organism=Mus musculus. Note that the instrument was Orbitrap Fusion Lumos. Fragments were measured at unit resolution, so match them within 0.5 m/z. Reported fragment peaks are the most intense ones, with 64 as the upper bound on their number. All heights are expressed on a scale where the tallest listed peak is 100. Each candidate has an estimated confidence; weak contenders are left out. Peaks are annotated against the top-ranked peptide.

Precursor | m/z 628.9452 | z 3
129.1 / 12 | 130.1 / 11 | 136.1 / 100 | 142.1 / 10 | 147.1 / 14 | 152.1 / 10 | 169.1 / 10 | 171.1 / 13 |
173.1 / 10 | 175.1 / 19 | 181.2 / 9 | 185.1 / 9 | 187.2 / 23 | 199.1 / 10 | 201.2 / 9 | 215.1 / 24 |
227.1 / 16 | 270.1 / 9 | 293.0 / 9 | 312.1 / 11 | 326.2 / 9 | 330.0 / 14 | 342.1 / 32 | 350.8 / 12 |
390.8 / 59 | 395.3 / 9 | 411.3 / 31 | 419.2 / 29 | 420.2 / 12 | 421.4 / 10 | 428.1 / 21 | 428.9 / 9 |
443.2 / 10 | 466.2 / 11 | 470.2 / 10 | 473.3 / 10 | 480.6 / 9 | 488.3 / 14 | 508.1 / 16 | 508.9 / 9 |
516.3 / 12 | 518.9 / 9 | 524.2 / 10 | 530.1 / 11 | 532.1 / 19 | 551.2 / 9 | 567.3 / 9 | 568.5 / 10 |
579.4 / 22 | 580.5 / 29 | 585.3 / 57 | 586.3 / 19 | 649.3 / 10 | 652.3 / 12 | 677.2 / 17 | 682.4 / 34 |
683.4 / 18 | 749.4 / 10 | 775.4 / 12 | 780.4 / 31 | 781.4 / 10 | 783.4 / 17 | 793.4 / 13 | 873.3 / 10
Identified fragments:
| m/z | ion |
|---|---|
| 175.1 | y1 +R |
| 419.2 | y3 +PF |
| 780.4 | y6 +PPS(ph) |
| 390.8 | y6²⁺ |
| 215.1 | b2 +LT |
| 488.3 | y4-H3PO4 |
| 585.3 | y5-H3PO4 |
| 682.4 | y6-H3PO4 |
| 783.4 | y7-H3PO4 |
| 793.4 | b8-H3PO4 |
| 873.3 | b8-H2O |
| 187.2 | a2 |
| 342.1 | y5²⁺ or y6-H3PO4²⁺ |
| 781.4 | y6 iso1 |
Candidate: LTPEDS(ph)PALTPPS(ph)PFR, very likely, 90% or LTPEDSPALT(ph)PPS(ph)PFR, long shot, 5%
PTMs: phosphorylation on S6 and phosphorylation on S13 | Elemental formula: C78H123N19O31P2 | Precursor mass error: +1.6 ppm | Explained intensity: 34% | Bonds covered: 4 of 15 | Protein: Metabotropic glutamate receptor 1 (Grm1, P97772) | Measured neutral mass: 1883.814 Da